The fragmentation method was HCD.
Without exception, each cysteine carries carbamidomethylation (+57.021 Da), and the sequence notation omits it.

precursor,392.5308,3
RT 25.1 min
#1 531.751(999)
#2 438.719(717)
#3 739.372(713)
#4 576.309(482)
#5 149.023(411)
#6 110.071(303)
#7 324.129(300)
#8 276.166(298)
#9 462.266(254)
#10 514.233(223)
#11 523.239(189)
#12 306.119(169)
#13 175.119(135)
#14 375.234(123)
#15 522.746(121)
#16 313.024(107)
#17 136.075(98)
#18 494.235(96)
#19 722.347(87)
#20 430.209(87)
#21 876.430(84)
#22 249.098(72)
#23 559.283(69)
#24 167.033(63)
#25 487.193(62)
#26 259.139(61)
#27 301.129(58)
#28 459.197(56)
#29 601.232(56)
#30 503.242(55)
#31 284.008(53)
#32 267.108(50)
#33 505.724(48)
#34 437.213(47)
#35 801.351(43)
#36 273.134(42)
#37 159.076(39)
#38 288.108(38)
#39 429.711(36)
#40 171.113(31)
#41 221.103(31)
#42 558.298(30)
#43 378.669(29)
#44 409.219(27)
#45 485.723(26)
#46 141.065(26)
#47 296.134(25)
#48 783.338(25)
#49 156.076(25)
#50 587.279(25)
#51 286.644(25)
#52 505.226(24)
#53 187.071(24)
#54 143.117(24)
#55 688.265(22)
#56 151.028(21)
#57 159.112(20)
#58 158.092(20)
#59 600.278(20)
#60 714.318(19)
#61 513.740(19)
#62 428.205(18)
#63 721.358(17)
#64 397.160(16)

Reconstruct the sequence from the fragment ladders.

The precursor ion (m/z 392.5308, charge 3+) has a neutral mass of 1174.571 Da.

y series from the C-terminal end, starting value H2O + H+ (19.018):
y1 175.119: +156.101 = R
y2 276.166: +101.047 = T
y3 375.234: +99.068 = V
y4 462.266: +87.032 = S
y5 576.309: +114.043 = N
y6 739.372: +163.063 = Y
y7 876.430: +137.058 = H
Difference between MH+ and the last y ion: 299.15 = a gap that could be L/I + W

b series, reading in from the N-terminus, initial value a proton (1.007):
b2 171.113: +170.106 = a gap that could be A + V, or G + L/I
b4 437.213: +266.100 = a gap that could be E + H
b5 600.278: +163.065 = Y
b6 714.318: +114.040 = N
b7 801.351: +87.033 = S
Last b ion to whole peptide (MH+, less water): 356.22 = an unresolved gap

Joining the ladders at b 171.113 and y 876.430: 129.04 = E

These steps get as far as <gap 170.106>EHYNSVTR, leaving the gaps open.

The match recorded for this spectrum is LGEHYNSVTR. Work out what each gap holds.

Gap 170.106 -> LG (170.106)
Whole peptide: calculated 1174.573 Da, measured 1174.571.

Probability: 99%
Labelled peaks:
110.071	immonium H
136.075	immonium Y
143.117	a2
158.092	y1-17
159.076	int(GE-28)
171.113	b2
175.119	y1
187.071	int(GE)
249.098	int(EH-18)
259.139	y2-17
267.108	int(EH)
273.134	int(HY-28)
276.166	y2
301.129	int(HY)
306.119	int(GEH-18)
324.129	int(GEH)
375.234	y3
409.219	a4
429.711	y7-18^2+
430.209	y7-17^2+
437.213	b4
438.719	y7^2+
462.266	y4
487.193	int(GEHY)
494.235	y8-18^2+
503.242	y8^2+
522.746	y9-18^2+
523.239	y9-17^2+
531.751	y9^2+
558.298	y5-18
559.283	y5-17
576.309	y5
600.278	b5
714.318	b6
721.358	y6-18
722.347	y6-17
739.372	y6
783.338	b7-18
801.351	b7
876.430	y7